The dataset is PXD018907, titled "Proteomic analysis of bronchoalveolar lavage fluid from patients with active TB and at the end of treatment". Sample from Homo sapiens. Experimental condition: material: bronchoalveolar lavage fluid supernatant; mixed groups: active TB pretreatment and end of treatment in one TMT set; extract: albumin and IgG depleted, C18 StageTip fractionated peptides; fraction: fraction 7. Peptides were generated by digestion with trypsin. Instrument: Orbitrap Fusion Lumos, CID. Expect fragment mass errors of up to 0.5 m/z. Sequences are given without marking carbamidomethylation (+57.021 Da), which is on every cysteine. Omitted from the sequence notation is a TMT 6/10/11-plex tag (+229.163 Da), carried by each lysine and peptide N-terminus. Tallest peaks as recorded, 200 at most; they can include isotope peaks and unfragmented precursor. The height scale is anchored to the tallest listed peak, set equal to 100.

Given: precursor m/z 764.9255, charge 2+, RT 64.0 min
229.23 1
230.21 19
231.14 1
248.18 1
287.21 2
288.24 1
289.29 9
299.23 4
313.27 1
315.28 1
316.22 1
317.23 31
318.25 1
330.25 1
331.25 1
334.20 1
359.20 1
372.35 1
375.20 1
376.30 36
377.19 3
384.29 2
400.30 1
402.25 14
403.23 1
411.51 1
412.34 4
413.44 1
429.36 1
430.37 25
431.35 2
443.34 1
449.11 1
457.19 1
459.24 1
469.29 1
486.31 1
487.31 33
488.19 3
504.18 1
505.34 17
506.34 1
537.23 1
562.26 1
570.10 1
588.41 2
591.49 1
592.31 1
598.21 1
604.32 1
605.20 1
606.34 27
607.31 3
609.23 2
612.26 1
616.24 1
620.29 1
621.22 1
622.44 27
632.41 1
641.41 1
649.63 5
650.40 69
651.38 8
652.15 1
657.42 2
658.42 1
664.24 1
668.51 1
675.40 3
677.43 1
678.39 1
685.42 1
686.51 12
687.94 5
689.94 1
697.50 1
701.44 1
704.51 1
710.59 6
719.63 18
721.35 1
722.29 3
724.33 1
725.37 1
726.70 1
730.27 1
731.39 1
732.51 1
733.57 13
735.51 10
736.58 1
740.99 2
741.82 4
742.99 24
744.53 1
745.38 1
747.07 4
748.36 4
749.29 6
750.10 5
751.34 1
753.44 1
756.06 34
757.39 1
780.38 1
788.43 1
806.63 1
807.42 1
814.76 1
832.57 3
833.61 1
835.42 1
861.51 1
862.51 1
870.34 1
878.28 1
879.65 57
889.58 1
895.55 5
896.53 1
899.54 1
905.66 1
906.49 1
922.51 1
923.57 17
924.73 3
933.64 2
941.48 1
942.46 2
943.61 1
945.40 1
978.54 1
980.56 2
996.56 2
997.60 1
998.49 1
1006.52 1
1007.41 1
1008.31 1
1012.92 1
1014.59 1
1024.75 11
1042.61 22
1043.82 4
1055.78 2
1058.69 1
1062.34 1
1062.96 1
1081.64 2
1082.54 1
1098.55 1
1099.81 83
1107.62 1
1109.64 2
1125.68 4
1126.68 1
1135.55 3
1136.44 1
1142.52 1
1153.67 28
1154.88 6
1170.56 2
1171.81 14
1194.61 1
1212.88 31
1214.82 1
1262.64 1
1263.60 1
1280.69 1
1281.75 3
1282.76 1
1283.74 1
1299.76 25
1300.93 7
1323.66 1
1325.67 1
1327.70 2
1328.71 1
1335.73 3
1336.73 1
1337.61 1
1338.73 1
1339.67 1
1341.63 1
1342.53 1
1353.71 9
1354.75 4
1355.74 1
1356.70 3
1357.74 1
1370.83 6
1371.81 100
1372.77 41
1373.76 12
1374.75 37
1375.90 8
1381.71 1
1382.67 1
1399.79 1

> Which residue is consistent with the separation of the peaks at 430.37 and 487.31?
Subtraction gives 56.94, which matches the residue mass of glycine (G) (57.02).

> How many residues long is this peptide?
Residue count: 9.

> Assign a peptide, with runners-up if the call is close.
SIGYLCTEK (99%)

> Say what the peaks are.
y1 = 376.30 | y2 = 505.34 | y3 = 606.34 | y5 = 879.65 | y6 = 1042.61 | y7 = 1099.81 | y8 = 1212.88 | b1 = 317.23 | b2 = 430.37 | b3 = 487.31 | b4 = 650.40 | b6 = 923.57 | b8 = 1153.67 | y3-H2O = 588.41 | y4-H2O = 748.36 | y7-H2O = 1081.64 | b2-H2O = 412.34 | b8-H2O = 1135.55 | a1 = 289.29 | a2 = 402.25 | a4 = 622.44 | a5 = 735.51 | a6 = 895.55 | a7 = 996.56 | a8 = 1125.68 | prec-H2O(2+) = 756.06 | y1 13C = 377.19 | b2-H2O 13C = 413.44 | b2 13C = 431.35 | b3 13C = 488.19 | y2 13C = 506.34 | y3 13C = 607.31 | b4 13C = 651.38 | b6 13C = 924.73 | y7-H2O 13C = 1082.54 | b8-H2O 13C = 1136.44

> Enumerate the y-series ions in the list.
y1, y2, y3, y5, y6, y7 and y8.

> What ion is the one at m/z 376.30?
Ion y1 is the peak at m/z 376.30: the last residue (K), charge 1+.

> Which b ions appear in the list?
b1, b2, b3, b4, b6 and b8.

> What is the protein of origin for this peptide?
Protein LEG1 homolog (LEG1, Q6P5S2), residues 303 to 311.